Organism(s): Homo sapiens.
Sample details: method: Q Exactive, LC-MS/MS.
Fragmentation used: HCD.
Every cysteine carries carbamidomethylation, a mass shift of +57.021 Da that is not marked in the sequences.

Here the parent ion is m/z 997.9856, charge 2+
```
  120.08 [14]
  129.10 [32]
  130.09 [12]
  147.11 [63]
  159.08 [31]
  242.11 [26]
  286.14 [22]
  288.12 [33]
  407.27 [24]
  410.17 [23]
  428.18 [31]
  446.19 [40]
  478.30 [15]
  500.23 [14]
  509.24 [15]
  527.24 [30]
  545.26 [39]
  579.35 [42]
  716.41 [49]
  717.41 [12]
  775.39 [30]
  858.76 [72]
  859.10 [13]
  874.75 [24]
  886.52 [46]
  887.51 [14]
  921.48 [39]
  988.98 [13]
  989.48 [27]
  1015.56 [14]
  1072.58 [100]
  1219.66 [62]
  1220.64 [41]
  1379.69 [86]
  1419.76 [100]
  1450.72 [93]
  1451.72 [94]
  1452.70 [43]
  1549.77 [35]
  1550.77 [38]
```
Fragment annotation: y1 +K 147.11; y3 +FL 407.27; y4 +A 478.30; y5 +T 579.35; y6 +H 716.41; y8 +GI 886.52; y9 +E 1015.56; y10 +G 1072.58; y11 +F 1219.66; y12 +C 1379.69; y13 +A 1450.72; y14 +V 1549.77; y14++ 775.39; b2 +AS 159.08; b5 +TGE 446.19; b6 +V 545.26; y1-H2O 129.10; y1-NH3 130.09; b3-H2O 242.11; b5-H2O 428.18; b6-H2O 527.24; precursor-H2O++ 988.98; precursor-NH3++ 989.48; int. GEV 286.14; int. TGE 288.12; imm. F 120.08; y13 isotope 1451.72; y14 isotope 1550.77
Peptide: ASTGEVACFGEGIHTAFLK (0.99)
PTMs: only the fixed ones; Theoretical neutral mass: 1993.9568 Da; Error: -0.1 ppm; Share of listed intensity explained: 74%; Bonds covered: 13 of 18; Protein match: Carbamoyl-phosphate synthase [ammonia], mitochondrial (CPS1, P31327); Organism: Homo sapiens; Neutral mass: 1993.957 Da; Order taken from the database: A1-S2, T3-E5, G12-I13, F17-L18